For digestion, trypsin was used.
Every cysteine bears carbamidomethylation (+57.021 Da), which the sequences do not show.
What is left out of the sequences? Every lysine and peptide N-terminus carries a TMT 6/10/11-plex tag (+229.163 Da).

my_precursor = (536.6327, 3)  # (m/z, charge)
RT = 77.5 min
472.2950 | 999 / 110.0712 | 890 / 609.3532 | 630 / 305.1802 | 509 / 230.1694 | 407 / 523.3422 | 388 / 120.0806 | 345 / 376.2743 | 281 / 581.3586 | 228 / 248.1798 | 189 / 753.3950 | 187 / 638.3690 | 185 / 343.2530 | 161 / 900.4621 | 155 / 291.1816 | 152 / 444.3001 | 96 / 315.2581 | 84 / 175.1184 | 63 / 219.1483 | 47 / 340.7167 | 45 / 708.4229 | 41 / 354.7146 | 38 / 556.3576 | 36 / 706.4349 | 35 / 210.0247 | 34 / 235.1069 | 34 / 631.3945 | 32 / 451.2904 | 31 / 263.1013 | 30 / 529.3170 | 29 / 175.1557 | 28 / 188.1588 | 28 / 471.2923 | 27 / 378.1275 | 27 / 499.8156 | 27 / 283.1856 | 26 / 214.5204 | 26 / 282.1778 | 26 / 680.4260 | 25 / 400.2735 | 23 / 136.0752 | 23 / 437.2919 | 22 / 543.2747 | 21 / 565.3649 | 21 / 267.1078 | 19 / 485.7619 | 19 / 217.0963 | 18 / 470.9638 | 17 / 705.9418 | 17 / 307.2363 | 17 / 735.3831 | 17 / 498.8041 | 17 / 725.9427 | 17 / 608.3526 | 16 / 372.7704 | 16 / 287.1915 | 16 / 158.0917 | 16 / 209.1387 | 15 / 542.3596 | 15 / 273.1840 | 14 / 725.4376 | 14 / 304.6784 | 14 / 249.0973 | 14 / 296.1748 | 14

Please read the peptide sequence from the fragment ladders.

The precursor, m/z 536.6327 with charge state 3+, has neutral mass 1606.876 Da.

y ladder as read from the C-terminus, with water plus a proton (19.018) as the base:
y1 376.2743: +357.2565 = K(+229.16)
y2 523.3422: +147.0679 = F
y3 638.3690: +115.0268 = D
y4 753.3950: +115.0260 = D
y5 900.4621: +147.0671 = F
Intact peptide (MH+) less the final y ion: 707.42 = unidentified residues

b series from the N-terminal end, starting value H+ (1.007):
b1 343.2530: +342.2457 = L/I with the terminal +229.16
b2 472.2950: +129.0420 = E
b3 609.3532: +137.0582 = H
b4 708.4229: +99.0697 = V

Peptide matched to the spectrum: IEHVFDDFK, computed mass 1606.876 Da. Telling L from I takes more than these masses.

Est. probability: 99%
Interpreted peaks: 110.0712 imm H, 120.0806 imm F, 230.1694 whole tag, 235.1069 internal FD-CO, 249.0973 internal EH-H2O, 263.1013 internal FD, 267.1078 internal EH, 296.1748 b3-H2O++, 305.1802 b3++, 315.2581 a1, 343.2530 b1, 354.7146 b4++, 376.2743 y1, 378.1275 internal FDD, 444.3001 a2, 472.2950 b2, 485.7619 b6++, 523.3422 y2, 543.2747 b7++, 581.3586 a3, 609.3532 b3, 638.3690 y3, 680.4260 a4, 708.4229 b4, 735.3831 y4-H2O, 753.3950 y4, 900.4621 y5